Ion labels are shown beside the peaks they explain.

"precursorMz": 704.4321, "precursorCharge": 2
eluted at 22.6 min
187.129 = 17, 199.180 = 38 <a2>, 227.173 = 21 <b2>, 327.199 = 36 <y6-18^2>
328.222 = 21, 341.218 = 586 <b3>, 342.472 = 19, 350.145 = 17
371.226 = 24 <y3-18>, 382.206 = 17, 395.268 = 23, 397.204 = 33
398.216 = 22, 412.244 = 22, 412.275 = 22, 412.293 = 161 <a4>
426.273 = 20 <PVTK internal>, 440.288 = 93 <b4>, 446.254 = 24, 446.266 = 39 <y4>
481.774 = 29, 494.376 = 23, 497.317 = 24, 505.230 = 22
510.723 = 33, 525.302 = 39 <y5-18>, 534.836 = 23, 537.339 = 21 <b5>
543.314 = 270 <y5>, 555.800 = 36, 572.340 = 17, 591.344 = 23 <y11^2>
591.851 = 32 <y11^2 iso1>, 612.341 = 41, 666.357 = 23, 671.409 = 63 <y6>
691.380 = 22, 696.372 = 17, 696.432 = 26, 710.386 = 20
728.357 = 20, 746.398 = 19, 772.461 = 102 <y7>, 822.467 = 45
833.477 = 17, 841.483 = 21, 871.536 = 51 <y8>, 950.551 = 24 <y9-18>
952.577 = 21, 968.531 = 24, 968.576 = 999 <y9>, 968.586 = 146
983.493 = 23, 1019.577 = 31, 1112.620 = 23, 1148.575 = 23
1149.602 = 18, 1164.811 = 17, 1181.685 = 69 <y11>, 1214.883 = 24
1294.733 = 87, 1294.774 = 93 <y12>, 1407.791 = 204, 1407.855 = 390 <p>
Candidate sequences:
1. LLNVPVTKPGEIK [0.99]
PTMs: none
Elemental formula: C65H114N16O18
Theoretical neutral mass: 1406.8497 Da
Error: -0.0 ppm
Explained intensity: 70%
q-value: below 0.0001
From protein: Ferroxidase HEPHL1 (Hephl1, Q3V1H3)
Position in protein: 849-861
Species: Mus musculus
Observed mass: 1406.850 Da
Order not fixed by the main ion series: G10-K13

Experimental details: Species of origin: Mus musculus. Sample details: material: bone marrow myeloma cells; treatment: immunoprecipitation with anti-YBX1 antibody; extract: YBX1 immunoprecipitate, in-gel trypsin digest. Enzyme: trypsin. The measurements used Q Exactive HF as the mass spectrometer and CID for fragmentation.